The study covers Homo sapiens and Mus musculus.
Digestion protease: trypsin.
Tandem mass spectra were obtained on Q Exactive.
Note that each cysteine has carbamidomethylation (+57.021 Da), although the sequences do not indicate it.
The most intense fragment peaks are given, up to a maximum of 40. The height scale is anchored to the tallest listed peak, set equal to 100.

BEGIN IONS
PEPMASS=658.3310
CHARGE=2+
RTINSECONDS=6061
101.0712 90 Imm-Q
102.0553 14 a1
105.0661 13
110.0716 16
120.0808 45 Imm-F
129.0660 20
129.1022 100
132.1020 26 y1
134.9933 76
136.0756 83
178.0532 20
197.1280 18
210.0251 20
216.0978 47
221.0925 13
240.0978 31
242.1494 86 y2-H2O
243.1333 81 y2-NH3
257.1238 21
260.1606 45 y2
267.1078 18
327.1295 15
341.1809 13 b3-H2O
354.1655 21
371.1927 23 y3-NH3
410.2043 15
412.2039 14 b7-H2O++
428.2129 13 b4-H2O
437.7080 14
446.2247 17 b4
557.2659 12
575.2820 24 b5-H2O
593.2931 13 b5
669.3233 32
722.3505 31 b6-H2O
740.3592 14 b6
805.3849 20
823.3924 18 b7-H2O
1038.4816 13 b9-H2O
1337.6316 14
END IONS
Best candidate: ETKSFFTSQQL
Certainty: 99%
Mods: none; Theoretical neutral mass: 1314.6456 Da; Matched intensity: 48%; Bond coverage: 5 of 10; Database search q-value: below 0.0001; Source protein: Ferrochelatase, mitochondrial (FECH, P22830); Protein's organism: Homo sapiens